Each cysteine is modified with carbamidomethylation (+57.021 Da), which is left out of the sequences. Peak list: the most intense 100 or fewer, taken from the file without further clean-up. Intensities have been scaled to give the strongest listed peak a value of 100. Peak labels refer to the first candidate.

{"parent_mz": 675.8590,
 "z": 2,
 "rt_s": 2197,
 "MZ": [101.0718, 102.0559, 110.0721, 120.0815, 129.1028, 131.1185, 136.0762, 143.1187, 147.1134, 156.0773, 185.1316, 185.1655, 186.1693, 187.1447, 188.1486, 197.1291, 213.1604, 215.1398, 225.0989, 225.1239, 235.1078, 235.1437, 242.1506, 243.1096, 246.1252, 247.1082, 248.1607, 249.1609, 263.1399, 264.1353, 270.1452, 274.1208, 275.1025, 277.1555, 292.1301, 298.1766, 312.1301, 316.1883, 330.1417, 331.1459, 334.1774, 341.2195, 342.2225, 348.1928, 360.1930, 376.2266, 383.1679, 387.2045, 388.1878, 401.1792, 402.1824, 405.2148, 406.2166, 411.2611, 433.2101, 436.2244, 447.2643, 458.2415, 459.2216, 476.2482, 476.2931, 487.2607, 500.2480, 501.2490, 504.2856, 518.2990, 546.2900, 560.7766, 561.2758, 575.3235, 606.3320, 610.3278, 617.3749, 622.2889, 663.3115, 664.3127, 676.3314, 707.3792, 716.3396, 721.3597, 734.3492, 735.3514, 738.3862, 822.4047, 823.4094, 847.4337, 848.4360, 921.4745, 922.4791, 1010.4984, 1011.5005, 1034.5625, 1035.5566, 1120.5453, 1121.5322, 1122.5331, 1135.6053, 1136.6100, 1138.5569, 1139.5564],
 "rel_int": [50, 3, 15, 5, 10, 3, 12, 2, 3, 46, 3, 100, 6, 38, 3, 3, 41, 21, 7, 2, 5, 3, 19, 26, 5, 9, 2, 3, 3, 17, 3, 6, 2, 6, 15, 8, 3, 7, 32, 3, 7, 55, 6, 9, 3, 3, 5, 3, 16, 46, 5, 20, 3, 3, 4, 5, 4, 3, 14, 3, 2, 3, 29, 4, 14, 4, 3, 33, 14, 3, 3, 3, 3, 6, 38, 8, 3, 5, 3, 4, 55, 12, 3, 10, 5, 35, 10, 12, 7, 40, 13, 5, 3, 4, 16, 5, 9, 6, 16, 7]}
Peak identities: 156.0773 [y1] | 243.1096 [y2] | 330.1417 [y3] | 401.1792 [y4] | 500.2480 [y5] | 663.3115 [y6] | 734.3492 [y7] | 847.4337 [y8] | 1010.4984 [y9] | 1138.5569 [y10] | 213.1604 [b2] | 341.2195 [b3] | 504.2856 [b4] | 225.0989 [y2-H2O] | 312.1301 [y3-H2O] | 383.1679 [y4-H2O] | 716.3396 [y7-H2O] | 1120.5453 [y10-H2O] | 1121.5322 [y10-NH3] | 560.7766 [y10-H2O²⁺] | 487.2607 [b4-NH3] | 185.1655 [a2] | 235.1078 [int(AY)] | 235.1437 [int(YV-CO)] | 242.1506 [int(IQ)] | 249.1609 [int(YL-CO)] | 263.1399 [int(YV)] | 264.1353 [int(QY-CO)] | 277.1555 [int(YL)] | 292.1301 [int(QY)] | 334.1774 [int(AYV)] | 348.1928 [int(YLA)] | 405.2148 [int(IQY)] | 447.2643 [int(LAYV)] | 476.2482 [int(QYLA)] | 518.2990 [int(IQYL)] | 101.0718 [Q immonium] | 110.0721 [H immonium] | 136.0762 [Y immonium] | 186.1693 [a2+i] | 331.1459 [y3+i] | 342.2225 [b3+i] | 402.1824 [y4+i] | 406.2166 [int(IQY)+i] | 501.2490 [y5+i] | 561.2758 [y10-H2O²⁺+i] | 664.3127 [y6+i] | 735.3514 [y7+i] | 848.4360 [y8+i] | 1011.5005 [y9+i] | 1122.5331 [y10-NH3+i] | 1139.5564 [y10+i]
Putative IDs:
- VIQYLAYVASSH [0.99]
PTMs: none
Calculated monoisotopic mass: 1349.6980 Da
Precursor error: +4.1 ppm
Cleavages seen: 10 of 11
Protein: Myosin-9 (MYH9, P35579)
Residues: 187-198
Measured neutral mass: 1349.703 Da
Residues the ladder does not order: V1-I2

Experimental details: Organism(s): Homo sapiens. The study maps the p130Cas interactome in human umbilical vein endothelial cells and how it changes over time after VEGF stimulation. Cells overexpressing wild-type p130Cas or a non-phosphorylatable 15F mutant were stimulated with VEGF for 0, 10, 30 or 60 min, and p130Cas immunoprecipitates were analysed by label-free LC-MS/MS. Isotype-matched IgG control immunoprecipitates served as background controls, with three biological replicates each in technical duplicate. Sample details: strain: HUVEC; material: endothelial cell lysate immunoprecipitate; treatment: untreated; time: 0 min; extract: control IP (mouse IgG); method: nanoLC-MS/MS Q Exactive, label-free DDA. Ions fragmented via HCD.